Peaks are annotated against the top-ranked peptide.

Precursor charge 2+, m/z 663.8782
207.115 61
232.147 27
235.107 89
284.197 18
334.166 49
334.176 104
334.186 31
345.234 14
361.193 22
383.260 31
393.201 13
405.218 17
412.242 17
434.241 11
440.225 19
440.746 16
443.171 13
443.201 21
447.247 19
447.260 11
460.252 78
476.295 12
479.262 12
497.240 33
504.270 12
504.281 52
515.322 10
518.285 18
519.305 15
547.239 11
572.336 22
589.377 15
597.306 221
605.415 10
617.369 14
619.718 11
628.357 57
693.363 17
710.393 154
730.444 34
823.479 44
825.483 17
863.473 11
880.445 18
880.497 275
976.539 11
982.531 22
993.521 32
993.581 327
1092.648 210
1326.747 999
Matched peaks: 460.252 is y4 | 597.306 is y5 | 710.393 is y6 | 823.479 is y7 | 412.242 is y7++ | 880.497 is y8 | 440.746 is y8++ | 993.581 is y9 | 1092.648 is y10 | 628.357 is y11++ | 235.107 is b2 | 334.176 is b3 | 447.260 is b4 | 504.281 is b5 | 617.369 is b6 | 730.444 is b7 | 982.531 is b9 | 693.363 is y6-NH3 | 863.473 is y8-NH3 | 976.539 is y9-NH3 | 207.115 is a2 | 1326.747 is parent | 284.197 is internal LGL | 479.262 is internal LLHD
Possible sequences:
  AYVLGLLHDIGR (very high, 99%)
Modified residues: none; Monoisotopic mass: 1325.7456 Da; Intensity explained: 85%; Cleavages seen: 9 of 11; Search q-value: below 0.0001; Source protein: Metal dependent phosphohydrolase (Amuc_1313, B2URQ2); Position in protein: 52-63; Species: Akkermansia muciniphila; Order not shown by the fragments: I10-R12

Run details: The sample was sourced from Akkermansia muciniphila ATCC BAA-835. The sample: strain: ATCC BAA-835; treatment: monoculture; medium: BHI base medium; material: cell pellet; time: 24 h. Protease: trypsin. Spectra were acquired on timsTOF Pro.